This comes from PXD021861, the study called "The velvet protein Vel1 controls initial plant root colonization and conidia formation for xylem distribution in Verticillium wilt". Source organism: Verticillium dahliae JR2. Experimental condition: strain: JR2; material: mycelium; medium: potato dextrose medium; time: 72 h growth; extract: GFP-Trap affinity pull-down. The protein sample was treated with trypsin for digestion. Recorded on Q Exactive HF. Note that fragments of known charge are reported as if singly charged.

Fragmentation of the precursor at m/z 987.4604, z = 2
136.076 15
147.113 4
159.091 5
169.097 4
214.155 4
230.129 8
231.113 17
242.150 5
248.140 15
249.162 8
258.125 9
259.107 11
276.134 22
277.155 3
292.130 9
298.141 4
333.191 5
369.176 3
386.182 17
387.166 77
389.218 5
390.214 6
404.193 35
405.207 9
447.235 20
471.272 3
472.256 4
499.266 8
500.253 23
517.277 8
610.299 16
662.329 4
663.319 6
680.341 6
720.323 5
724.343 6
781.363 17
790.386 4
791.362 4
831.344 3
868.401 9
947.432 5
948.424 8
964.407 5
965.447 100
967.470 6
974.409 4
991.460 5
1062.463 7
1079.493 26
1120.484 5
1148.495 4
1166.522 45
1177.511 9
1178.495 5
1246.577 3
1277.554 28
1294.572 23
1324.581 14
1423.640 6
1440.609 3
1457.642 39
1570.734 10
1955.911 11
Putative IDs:
- QFQLYQSNPSGNYGGWK (99%)
Monoisotopic mass: 1972.9068 Da; Mass error: -0.3 ppm; Protein: Proteasome subunit alpha type (BJF96_g8002, A0A2J8FMZ3); Location: 144-160; Protein's organism: Verticillium dahliae; Observed mass: 1972.906 Da; Stretches of unproven order: Q1-F2
Labelled peaks: 965.447 = y9, 387.166 = b3-NH3, 1166.522 = y11, 1457.642 = y13, 404.193 = b3, 1277.554 = y12-NH3, 1079.493 = y10, 500.253 = b4-NH3, 1294.572 = y12, 276.134 = b2, 447.235 = y4, 781.363 = y7, 386.182 = b3-H2O, 610.299 = y5, 136.076 = imm Y, 248.140 = a2, 259.107 = b2-NH3, 1570.734 = y14, 258.125 = b2-H2O, 868.401 = y8, 292.130 = internal YQ, 499.266 = b4-H2O, 517.277 = b4, 948.424 = y9-NH3, 249.162 = internal LY-CO, 1062.463 = y10-NH3, 390.214 = y3, 663.319 = b5-NH3, 680.341 = b5, 724.343 = y6, 389.218 = internal FQL, 159.091 = imm W, 242.150 = internal QL, 720.323 = y13-H2O²⁺, 947.432 = y9-H2O, 991.460 = b8-H2O, 333.191 = y2, 662.329 = b5-H2O, 147.113 = y1, 214.155 = internal QL-CO, 790.386 = b6-H2O, 1440.609 = y13-NH3, 277.155 = internal LY